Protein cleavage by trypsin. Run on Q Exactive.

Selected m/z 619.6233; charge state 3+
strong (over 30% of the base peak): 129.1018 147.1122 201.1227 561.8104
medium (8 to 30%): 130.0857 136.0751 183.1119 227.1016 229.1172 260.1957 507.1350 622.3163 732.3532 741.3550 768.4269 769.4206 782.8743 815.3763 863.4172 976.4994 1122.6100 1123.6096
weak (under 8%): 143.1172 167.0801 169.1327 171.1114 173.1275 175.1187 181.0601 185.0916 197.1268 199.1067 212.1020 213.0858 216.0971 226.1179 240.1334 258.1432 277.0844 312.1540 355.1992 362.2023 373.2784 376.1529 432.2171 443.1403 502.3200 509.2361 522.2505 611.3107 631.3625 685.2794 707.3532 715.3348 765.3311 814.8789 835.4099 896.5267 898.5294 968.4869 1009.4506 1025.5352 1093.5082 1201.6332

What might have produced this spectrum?
DLM(ox)EDDPEKHEELLK (high)

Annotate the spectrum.
y1-H2O 129.1018, y1-NH3 130.0857, y1 147.1122, internal-DP-CO 185.0916, internal-PE-CO 199.1067, a2 201.1227, internal-DP 213.0858, internal-PE 227.1016, b2 229.1172, internal-EK-H2O 240.1334, internal-EK 258.1432, y2 260.1957, internal-M(ox)E 277.0844, b3-CH4SO 312.1540, y3 373.2784, b3 376.1529, y4 502.3200, internal-M(ox)EDD 507.1350, internal-HEEL 509.2361, y9++ 561.8104, y5 631.3625, y12-H2O++ 732.3532, y12++ 741.3550, y6 768.4269, y13-CH4SO++ 782.8743, y13++ 814.8789, y7 896.5267, y9 1122.6100, y9 isotope 1123.6096

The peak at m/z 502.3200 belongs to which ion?
m/z 502.3200 represents y4, namely the last 4 residues (ELLK), charge 1+.

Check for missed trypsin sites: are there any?
The chain stayed uncut after K9, which makes 1.

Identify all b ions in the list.
b2 and b3.